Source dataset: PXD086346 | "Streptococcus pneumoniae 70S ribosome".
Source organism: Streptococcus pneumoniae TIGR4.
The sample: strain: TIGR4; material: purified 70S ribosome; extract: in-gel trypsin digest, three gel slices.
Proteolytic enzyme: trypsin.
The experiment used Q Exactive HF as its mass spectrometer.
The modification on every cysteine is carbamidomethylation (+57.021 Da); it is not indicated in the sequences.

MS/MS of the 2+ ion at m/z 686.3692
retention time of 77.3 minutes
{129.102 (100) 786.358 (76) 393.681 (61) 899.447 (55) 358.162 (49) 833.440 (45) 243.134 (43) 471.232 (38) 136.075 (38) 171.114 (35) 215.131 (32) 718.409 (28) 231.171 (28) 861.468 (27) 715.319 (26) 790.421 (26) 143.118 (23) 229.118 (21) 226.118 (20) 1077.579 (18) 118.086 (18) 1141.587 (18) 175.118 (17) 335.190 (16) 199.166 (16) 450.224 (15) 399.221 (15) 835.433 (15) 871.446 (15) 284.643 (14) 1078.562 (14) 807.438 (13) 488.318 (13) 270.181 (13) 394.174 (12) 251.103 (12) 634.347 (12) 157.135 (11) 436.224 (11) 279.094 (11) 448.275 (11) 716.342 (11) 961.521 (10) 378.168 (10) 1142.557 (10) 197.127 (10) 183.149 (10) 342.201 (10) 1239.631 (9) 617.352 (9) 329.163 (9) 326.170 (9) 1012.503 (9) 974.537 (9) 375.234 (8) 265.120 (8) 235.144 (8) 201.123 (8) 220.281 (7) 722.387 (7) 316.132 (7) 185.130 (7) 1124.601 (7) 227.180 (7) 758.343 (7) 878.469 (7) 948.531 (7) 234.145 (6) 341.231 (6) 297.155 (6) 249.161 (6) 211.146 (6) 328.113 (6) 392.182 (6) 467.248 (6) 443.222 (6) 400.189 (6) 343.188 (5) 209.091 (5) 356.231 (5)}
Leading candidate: RGDAAPM[Oxidation]AIIELV (confident, 99%)
Mods: oxidation on M7
Molecular formula: C59H102N16O19S
Precursor mass error: +0.8 ppm
Share of listed intensity explained: 33%
Backbone bonds with an ion: 9 of 12
Source protein: Large ribosomal subunit protein bL17 (rplQ, Q97ST6)
Position in protein: 116-128
Taxon: Streptococcus pneumoniae
Neutral mass: 1370.724 Da
Stretches of unproven order: R1-D3, I10-E11
Ions assigned:
118.086  y1
231.171  y2
284.643  b6++
316.132  int APM[Oxidation]
329.163  b3
342.201  y3-H2O
358.162  b7++
393.681  b8++
400.189  b4
450.224  b9++
471.232  b5
715.319  b7
786.358  b8
871.446  a9
899.447  b9
948.531  b10-CH4SO
1141.587  b11
Likely interfering peptide: AVVELAGVADITSK, 2+, precursor 686.89. Ions: b2 171.114, y2 234.145, b3 270.181, y3 335.190, y4 448.275, y9 861.468